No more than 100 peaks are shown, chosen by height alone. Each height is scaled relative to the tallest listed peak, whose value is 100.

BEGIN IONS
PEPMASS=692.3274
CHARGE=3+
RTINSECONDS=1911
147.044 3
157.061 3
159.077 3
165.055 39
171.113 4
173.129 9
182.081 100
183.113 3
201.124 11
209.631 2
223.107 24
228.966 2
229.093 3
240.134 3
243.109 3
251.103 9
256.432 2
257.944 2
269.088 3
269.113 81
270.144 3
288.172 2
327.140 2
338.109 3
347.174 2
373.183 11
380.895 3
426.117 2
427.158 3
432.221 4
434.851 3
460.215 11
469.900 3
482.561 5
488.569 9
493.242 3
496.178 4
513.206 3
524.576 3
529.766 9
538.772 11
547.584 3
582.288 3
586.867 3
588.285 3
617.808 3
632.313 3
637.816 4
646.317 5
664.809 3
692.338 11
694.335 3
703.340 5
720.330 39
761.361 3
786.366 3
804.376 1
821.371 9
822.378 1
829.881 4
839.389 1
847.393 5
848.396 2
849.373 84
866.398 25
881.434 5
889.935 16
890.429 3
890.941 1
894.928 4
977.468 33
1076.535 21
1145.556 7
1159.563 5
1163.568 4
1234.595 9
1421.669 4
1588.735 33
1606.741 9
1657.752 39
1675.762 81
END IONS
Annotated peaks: internal SA = 159.077; internal SL-CO = 173.129; y1 = 182.081; internal SL-H2O = 183.113; internal SL = 201.124; internal GNG = 229.093; internal AGN = 243.109; y2-H2O = 251.103; y2 = 269.113; b3 = 373.183; a4 = 432.221; b4 = 460.215; b9-H2O(2+) = 529.766; b9(2+) = 538.772; b10(2+) = 582.288; b11(2+) = 617.808; b12(2+) = 646.317; a6 = 692.338; b13-H2O(2+) = 694.335; b13(2+) = 703.340; b6 = 720.330; b17(2+) = 847.393; b7 = 849.373; b18-H2O(2+) = 894.928; b8 = 977.468; b9 = 1076.535; b10-H2O = 1145.556; b10 = 1163.568; b11 = 1234.595; b16-H2O = 1588.735; b16 = 1606.741; b17-H2O = 1675.762
Proposed peptides:
1. TDRSPYEKVSAGNGGSSLSY, probability 99%
Modified residues: none
Theoretical neutral mass: 2073.9603 Da
Share of listed intensity explained: 69%
Backbone bonds with an ion: 14 of 19
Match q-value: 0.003
Neutral mass: 2073.960 Da
Residues whose order the peaks leave open: T1-R3, P5-Y6, G14-S16

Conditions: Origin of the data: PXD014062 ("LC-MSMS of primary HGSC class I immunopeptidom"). Sample species: Homo sapiens. The sample: material: ovarian tumor tissue; clinical group: high-grade serous ovarian carcinoma; extract: MHC class I immunoprecipitated peptides (W6/32). The analysis was done without digesting the sample with a protease. Recorded on Q Exactive HF.